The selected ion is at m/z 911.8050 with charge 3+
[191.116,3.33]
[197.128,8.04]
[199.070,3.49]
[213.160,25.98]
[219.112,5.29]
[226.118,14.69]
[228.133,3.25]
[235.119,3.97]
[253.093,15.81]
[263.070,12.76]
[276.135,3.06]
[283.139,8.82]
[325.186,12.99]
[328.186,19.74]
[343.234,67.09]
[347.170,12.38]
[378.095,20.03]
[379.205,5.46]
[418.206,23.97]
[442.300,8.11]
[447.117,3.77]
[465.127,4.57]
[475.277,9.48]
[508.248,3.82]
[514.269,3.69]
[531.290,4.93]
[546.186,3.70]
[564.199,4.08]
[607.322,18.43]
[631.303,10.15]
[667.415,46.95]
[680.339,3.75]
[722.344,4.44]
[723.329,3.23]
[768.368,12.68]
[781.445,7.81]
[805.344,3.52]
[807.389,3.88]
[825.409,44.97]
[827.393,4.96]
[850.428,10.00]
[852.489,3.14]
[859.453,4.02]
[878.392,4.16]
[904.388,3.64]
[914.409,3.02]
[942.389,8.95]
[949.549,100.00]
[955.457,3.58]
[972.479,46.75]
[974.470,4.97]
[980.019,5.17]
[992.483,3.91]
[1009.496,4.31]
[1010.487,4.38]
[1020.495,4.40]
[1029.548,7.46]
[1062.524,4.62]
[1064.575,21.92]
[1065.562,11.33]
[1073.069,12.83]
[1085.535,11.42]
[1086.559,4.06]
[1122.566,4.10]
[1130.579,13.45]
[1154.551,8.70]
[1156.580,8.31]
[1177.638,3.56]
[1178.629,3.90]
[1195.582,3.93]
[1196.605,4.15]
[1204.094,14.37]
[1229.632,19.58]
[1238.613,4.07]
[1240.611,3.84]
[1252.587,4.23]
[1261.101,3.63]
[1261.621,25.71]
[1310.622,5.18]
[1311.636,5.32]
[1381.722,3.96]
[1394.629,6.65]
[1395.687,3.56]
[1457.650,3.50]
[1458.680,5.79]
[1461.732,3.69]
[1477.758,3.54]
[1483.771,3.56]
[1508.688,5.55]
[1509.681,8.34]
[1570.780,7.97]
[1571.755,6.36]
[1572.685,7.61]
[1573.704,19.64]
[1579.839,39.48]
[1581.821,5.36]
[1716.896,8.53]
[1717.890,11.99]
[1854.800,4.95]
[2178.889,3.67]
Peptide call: LVDM(+15.99)DSVQIHPTGFIDPANPQVPVK
Estimated confidence: 0.99
Modified residues: oxidation on M4
Formula: C122H193N31O38S
Monoisotopic mass: 2732.3844 Da
Explained intensity: 46%
Backbone bonds with an ion: 13 of 24
Species: Sordaria macrospora
Precursor neutral mass: 2732.393 Da
Annotated peaks:
mz,ion
949.549,y9
343.234,y3
667.415,y6
1579.839,y15
213.160,b2
1064.575,y10
378.095,int. DM(+15.99)D
328.186,b3
607.322,int. PANPQV
325.186,int. PQV
1717.890,y16 isotope
631.303,int. PTGFID
850.428,y16-17^2
475.277,y9^2
283.139,int. PAN
1154.551,b10
1716.896,y16
442.300,y4
781.445,y7
379.205,int. QIH
465.127,int. DM(+15.99)DS
1252.587,y23-17^2
1381.722,y13
508.248,int. PANPQ
1261.101,y23^2
1177.638,y11
852.489,y8

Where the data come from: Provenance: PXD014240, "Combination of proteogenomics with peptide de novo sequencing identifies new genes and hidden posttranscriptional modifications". Source organism: Sordaria macrospora. Experimental condition: strain: R19027 (wild type); genotype: wild type; genome: PRJNA391581; material: mycelium; time: 7 days; medium: BMM liquid medium; method: trypsin digestion, pH 8. Proteins were subjected to digestion with trypsin.